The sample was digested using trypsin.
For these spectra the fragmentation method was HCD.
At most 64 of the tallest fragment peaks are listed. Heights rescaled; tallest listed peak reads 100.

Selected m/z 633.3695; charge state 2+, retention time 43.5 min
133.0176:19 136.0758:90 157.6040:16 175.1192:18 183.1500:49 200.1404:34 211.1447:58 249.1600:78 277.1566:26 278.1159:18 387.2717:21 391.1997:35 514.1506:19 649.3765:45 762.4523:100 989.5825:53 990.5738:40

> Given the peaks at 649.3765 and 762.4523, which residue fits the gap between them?
The peaks are 113.0758 apart, matching leucine or isoleucine (L/I) with residue mass 113.0841.

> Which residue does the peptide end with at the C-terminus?
Arginine (R).

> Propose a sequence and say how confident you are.
1. LYNIIFDVIR (prob. 0.99)

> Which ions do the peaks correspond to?
136.0758 (immonium Y); 175.1192 (y1+); 249.1600 (a2+); 277.1566 (b2+); 278.1159 (internal YN); 387.2717 (y3+); 391.1997 (b3+); 649.3765 (y5+); 762.4523 (y6+); 989.5825 (y8+)

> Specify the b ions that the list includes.
b2 and b3.

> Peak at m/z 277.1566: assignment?
That's b2+ at m/z 277.1566, in other words the first 2 residues (LY), charge 1+.